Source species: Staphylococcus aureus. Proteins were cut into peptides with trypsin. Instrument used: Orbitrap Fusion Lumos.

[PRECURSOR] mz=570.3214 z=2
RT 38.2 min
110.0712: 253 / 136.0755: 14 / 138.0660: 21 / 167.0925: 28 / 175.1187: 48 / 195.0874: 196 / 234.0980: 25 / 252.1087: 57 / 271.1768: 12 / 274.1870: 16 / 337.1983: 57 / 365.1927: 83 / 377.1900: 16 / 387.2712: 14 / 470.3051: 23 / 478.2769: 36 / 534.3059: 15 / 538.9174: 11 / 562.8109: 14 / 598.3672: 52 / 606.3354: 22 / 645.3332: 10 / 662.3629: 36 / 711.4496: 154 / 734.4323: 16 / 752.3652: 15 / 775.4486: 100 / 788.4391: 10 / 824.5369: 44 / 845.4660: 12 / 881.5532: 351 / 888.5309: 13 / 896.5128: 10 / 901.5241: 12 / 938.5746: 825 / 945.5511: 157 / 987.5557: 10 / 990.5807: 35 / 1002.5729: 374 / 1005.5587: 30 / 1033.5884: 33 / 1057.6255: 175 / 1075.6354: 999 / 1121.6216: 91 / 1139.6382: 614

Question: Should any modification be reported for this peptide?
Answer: Yes, the following: oxidation on M7.

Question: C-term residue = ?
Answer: Arginine [R].

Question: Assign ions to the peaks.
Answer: y9-CH4SO (938.5746) | p (1139.6382) | y9 (1002.5729) | y8-CH4SO (881.5532) | H immonium (110.0712) | b2 (195.0874) | y8 (945.5511) | y6-CH4SO (711.4496) | y6 (775.4486) | b4 (365.1927) | b3 (252.1087) | a4 (337.1983) | y5-CH4SO (598.3672) | y1 (175.1187) | y7-CH4SO (824.5369) | b5 (478.2769) | y5 (662.3629) | a2 (167.0925) | b3-H2O (234.0980) | y4-CH4SO (470.3051) | b6 (606.3354) | b7(2+) (377.1900) | y4 (534.3059) | y3 (387.2712) | y7 (888.5309) | y2-NH3 (271.1768) | b9-CH4SO (901.5241) | b8-CH4SO (788.4391) | y5-NH3 (645.3332)

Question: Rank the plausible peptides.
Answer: HGGILQM(+15.99)VLR
P(correct): 99%
Runners-up: n/a

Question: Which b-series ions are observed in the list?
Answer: b2, b3, b4, b5, b6 and b7.